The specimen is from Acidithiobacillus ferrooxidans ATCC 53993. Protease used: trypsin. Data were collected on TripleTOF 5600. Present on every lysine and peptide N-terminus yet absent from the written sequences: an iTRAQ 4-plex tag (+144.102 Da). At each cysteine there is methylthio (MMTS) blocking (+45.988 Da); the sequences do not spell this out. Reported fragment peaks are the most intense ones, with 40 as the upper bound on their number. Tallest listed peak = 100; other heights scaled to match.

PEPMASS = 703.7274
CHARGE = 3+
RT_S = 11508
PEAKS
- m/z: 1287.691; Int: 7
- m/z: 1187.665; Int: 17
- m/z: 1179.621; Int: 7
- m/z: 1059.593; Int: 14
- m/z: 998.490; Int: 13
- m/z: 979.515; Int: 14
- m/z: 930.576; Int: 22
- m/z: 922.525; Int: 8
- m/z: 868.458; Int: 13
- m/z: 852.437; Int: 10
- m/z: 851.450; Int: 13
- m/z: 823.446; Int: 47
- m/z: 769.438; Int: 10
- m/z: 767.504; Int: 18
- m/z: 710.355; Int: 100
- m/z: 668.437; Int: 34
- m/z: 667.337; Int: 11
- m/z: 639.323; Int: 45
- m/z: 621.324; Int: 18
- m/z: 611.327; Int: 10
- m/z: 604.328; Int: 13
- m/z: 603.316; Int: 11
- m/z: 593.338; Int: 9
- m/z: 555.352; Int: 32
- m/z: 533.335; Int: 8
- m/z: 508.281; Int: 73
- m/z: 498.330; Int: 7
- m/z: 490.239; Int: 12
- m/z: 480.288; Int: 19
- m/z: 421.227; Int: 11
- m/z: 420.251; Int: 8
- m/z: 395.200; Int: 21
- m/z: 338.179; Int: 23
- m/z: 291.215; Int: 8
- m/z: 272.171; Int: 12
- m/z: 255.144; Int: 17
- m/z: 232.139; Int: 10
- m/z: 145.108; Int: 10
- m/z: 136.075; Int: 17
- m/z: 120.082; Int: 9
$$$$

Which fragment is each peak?
272.171 y2, 498.330 y4, 555.352 y5, 668.437 y6, 767.504 y7, 930.576 y8, 1059.593 y9, 1187.665 y11, 232.139 b1, 395.200 b2, 508.281 b3, 639.323 b4, 710.355 b5, 823.446 b6, 922.525 b7, 979.515 b8, 1179.621 b10, 255.144 y2-NH3, 621.324 b4-H2O, 480.288 a3, 611.327 a4, 136.075 immonium Y, 145.108 whole tag

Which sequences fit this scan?
SYLMAIVGAEYVLGLLPR 0.99

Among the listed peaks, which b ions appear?
b1, b2, b3, b4, b5, b6, b7, b8 and b10.

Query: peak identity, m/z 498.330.
The ion y4 gives the peak at m/z 498.330; it corresponds to the last 4 residues (LLPR), charge 1+.

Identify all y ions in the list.
y2, y4, y5, y6, y7, y8, y9 and y11.